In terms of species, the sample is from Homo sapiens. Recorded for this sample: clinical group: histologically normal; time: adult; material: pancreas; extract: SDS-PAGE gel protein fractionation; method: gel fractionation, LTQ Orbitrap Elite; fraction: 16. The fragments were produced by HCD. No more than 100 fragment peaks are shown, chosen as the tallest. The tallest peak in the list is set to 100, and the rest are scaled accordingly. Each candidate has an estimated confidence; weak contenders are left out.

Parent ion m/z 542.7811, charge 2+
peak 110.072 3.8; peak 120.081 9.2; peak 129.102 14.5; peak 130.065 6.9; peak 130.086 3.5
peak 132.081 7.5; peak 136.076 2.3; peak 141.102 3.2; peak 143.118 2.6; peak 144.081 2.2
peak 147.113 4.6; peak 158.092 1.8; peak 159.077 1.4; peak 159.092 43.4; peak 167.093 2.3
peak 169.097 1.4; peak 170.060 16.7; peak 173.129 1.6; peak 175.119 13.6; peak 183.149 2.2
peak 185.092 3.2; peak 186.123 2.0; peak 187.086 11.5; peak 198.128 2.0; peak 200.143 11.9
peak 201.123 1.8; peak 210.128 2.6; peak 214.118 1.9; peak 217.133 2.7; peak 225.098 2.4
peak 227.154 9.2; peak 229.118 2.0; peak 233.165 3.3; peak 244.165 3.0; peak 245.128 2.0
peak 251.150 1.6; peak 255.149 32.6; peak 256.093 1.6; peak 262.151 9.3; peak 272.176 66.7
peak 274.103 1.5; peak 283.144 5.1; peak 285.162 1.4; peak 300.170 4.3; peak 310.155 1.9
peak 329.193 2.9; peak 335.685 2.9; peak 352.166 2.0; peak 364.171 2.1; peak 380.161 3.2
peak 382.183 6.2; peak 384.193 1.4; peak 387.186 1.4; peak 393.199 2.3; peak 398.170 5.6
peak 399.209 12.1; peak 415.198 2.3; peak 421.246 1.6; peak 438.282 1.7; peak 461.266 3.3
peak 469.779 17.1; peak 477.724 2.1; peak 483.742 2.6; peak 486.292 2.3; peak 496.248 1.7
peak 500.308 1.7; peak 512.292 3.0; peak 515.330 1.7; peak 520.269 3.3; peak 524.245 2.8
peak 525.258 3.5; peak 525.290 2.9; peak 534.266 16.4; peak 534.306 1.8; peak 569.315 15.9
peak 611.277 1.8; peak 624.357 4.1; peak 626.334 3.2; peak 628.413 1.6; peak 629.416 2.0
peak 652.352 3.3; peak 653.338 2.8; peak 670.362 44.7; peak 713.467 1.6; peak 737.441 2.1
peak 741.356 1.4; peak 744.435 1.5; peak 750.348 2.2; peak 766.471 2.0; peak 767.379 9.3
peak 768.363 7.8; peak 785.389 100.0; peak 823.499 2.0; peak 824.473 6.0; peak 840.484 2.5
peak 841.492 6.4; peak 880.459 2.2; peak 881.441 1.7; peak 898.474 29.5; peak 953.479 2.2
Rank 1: WIDTGIHSR
Certainty: near certain, 99%
Alternative assignments: none in contention
Elemental formula: C48H73N15O14 | Calculated monoisotopic mass: 1083.5461 Da | Precursor mass error: +1.4 ppm | Backbone bonds with an ion: 8 of 8 | Measured neutral mass: 1083.548 Da | Order not shown by the fragments: none
Peak assignments: 110.07 [immonium H]; 158.09 [y1-NH3]; 159.08 [internal TG]; 159.09 [immonium W]; 175.12 [y1]; 201.12 [internal ID-CO]; 225.10 [internal HS]; 229.12 [internal ID]; 245.13 [y2-NH3]; 251.15 [internal IH]; 256.09 [internal DTG-H2O]; 262.15 [y2]; 272.18 [a2]; 274.10 [internal DTG]; 285.16 [y5^2]; 300.17 [b2]; 335.69 [y6^2]; 382.18 [y3-NH3]; 384.19 [y7-H2O^2]; 387.19 [internal IDTG]; 393.20 [y7^2]; 399.21 [y3]; 415.20 [b3]; 512.29 [y4]; 534.27 [parent-NH3^2]; 569.32 [y5]; 652.35 [y6-H2O]; 653.34 [y6-NH3]; 670.36 [y6]; 767.38 [y7-H2O]; 768.36 [y7-NH3]; 785.39 [y7]; 880.46 [y8-H2O]; 881.44 [y8-NH3]; 898.47 [y8]